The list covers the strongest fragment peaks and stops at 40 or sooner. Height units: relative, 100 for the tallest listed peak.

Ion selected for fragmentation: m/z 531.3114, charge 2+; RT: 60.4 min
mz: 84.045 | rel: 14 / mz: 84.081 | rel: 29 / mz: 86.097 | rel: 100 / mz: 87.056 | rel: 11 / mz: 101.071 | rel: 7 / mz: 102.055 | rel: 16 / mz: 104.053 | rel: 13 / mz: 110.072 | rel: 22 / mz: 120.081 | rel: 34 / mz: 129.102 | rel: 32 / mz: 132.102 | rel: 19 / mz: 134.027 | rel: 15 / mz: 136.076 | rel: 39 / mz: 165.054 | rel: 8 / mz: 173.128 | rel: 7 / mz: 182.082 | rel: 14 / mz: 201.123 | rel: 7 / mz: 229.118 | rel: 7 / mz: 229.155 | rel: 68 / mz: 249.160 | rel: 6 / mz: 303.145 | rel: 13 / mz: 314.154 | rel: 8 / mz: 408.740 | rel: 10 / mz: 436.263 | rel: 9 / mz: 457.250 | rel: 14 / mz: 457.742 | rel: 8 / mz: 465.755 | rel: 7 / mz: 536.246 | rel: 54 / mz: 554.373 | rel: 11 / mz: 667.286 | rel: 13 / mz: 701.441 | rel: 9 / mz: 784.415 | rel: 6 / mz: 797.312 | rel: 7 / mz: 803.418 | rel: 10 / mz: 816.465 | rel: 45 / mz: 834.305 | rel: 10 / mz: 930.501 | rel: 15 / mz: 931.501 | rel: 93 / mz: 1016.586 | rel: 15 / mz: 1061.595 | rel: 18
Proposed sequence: KVRAVFDNL
Probability: 98%
Other possibilities: none
Chemical formula: C48H80N14O13 | Calculated mass: 1060.6029 Da | Error: +5.0 ppm | Bonds covered: 4 of 8 | Protein match: Nuclear receptor-binding protein (NRBP1, Q9UHY1) | Residues: 113-121 | Order not shown by the fragments: K1-V5
Fragment annotation: imm(K-NH3) 84.081, imm(L/I) 86.097, imm(N) 87.056, imm(F) 120.081, y1 132.102, y2-NH3 229.118, b7 2+ 408.740, b8-NH3 2+ 457.250, b8 2+ 465.755, b5 554.373, b6 701.441, b7 816.465, b8 930.501

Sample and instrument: Sample source (organism): Homo sapiens. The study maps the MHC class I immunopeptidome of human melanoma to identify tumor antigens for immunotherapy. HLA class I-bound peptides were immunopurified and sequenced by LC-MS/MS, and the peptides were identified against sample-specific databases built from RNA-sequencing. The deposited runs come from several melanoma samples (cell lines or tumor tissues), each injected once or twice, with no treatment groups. Sample details: extract: MHC class I immunoprecipitated peptides. The peptides went into the measurement without being digested by a protease. Measured on orbitrap.